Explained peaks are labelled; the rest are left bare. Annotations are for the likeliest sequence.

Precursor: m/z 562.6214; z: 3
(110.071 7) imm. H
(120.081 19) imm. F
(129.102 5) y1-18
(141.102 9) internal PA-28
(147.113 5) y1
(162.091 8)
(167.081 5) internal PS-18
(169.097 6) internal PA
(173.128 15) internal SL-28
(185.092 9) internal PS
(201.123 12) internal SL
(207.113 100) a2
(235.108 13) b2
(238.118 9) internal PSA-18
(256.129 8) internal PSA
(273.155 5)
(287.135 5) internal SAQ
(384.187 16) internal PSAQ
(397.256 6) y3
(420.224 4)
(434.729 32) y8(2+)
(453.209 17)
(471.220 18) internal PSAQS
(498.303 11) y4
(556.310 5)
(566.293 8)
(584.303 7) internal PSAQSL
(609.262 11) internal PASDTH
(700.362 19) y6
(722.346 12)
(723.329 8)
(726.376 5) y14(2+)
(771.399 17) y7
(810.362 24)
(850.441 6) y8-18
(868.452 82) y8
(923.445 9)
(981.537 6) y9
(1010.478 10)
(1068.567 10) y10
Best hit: SFPSAQSLPASDTHLK, 0.99
Modified residues: none
Molecular formula: C74H116N20O25
Mass error: +0.2 ppm
Share of listed intensity explained: 81%
From protein: Pregnancy zone protein (Pzp, Q61838)
Protein positions: 570-585
Organism: Mus musculus
Neutral mass: 1684.842 Da
Termini: one end was not made by the enzyme
Residues the ladder does not order: S1-F2, P3-Q6, S11-D12, H14-L15

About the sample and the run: The origin of the sample is Mus musculus. Sample conditions: material: blood plasma. Protease for the digest: trypsin. Peptides were fragmented with HCD.